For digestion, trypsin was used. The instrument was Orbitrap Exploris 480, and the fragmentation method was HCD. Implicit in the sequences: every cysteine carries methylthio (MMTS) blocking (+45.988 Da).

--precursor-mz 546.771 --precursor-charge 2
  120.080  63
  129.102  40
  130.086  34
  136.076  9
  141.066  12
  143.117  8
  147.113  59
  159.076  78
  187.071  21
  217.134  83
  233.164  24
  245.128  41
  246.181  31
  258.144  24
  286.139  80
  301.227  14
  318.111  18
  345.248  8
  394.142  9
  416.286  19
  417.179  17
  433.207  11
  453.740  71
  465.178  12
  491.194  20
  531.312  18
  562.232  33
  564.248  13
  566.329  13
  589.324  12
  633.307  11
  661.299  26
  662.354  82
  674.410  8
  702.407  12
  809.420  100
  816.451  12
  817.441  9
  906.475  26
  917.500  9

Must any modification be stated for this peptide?
None to report.

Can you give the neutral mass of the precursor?
That works out to 1091.527 Da: (m/z − 1.00728) × 2.

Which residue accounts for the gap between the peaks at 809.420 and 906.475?
The separation is 97.055, consistent with proline (P) at residue mass 97.053.

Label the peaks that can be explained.
- 147.113: y1 +K
- 246.181: y2 +V
- 345.248: y3 +V
- 416.286: y4 +A
- 531.312: y5 +D
- 662.354: y6 +M
- 809.420: y7 +F
- 906.475: y8 +P
- 453.740: y8^2+
- 187.071: b2 +DA
- 562.232: b5 +PFM
- 129.102: y1-18
- 130.086: y1-17
- 159.076: a2
- 217.134: int PF-28
- 245.128: int PF
- 286.139: int DAV
- 318.111: int MDA
- 394.142: int FMD
- 417.179: int MDAV
- 465.178: int FMDA
- 491.194: int PFMD
- 661.299: int PFMDAV
- 120.080: imm F

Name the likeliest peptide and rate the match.
#1 DAPFMDAVVK [99%]

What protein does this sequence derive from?
Protease Do-like PDZ domain-containing protein (AXG93_2839s1370, A0A176VFF4), residues 160 to 169; it is shared, with other genes numbering 1.

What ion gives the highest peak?
The peak at m/z 809.420 belongs to y7, i.e. the last 7 residues (FMDAVVK), charge 1+.